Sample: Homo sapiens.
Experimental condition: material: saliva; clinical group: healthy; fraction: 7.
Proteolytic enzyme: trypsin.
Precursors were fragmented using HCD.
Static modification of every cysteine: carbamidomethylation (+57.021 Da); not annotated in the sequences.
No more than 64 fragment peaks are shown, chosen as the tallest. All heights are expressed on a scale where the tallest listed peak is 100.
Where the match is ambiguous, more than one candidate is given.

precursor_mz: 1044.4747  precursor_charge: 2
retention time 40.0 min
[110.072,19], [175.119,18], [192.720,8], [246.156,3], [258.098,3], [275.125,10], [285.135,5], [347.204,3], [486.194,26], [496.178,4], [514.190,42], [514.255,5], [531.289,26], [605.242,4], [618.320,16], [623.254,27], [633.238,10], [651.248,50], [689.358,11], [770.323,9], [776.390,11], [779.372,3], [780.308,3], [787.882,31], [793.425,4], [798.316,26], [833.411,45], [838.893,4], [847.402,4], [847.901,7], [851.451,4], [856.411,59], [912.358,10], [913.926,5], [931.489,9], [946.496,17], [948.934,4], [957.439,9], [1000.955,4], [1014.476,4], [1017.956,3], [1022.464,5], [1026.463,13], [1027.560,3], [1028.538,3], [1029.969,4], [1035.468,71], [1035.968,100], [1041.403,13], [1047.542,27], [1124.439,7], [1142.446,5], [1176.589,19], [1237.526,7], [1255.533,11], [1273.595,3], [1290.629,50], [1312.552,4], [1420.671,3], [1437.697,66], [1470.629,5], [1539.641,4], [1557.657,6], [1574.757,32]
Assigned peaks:
y1 175.119
y2 246.156
y3 347.204
y5 531.289
y6 618.320
y7 689.358
y8 776.390
y9 833.411
y10 946.496
y11 1047.542
y12 1176.589
y13 1290.629
y14 1437.697
y15 1574.757
y15^2+ 787.882
y16^2+ 856.411
y17^2+ 913.926
y18^2+ 957.439
y19^2+ 1000.955
b5 514.190
b6 651.248
b7 798.316
b8 912.358
b9 1041.403
b10 1142.446
b11 1255.533
b12 1312.552
b14 1470.629
b15 1557.657
y13-17 1273.595
y14-17 1420.671
y15-17^2+ 779.372
y16-18^2+ 847.402
y16-17^2+ 847.901
y18-17^2+ 948.934
b5-18 496.178
b6-18 633.238
b7-18 780.308
b10-18 1124.439
b11-18 1237.526
b15-18 1539.641
b15-18^2+ 770.323
a5 486.194
a6 623.254
p-18^2+ 1035.468
p-17^2+ 1035.968
int(HH) 275.125
int(HF) 285.135
immonium H 110.072
Proposed sequence: SSSDHHFNQ(+0.98)TIGSASPSTAR
Reliability: 99%
Theoretical neutral mass: 2086.9304 Da
Precursor mass error: +2.1 ppm
Matched intensity: 93%
Bonds covered: 18 of 19
From protein: Desmoglein-1 (DSG1, Q02413)
Protein's organism: Homo sapiens
Order taken from the database: P16-S17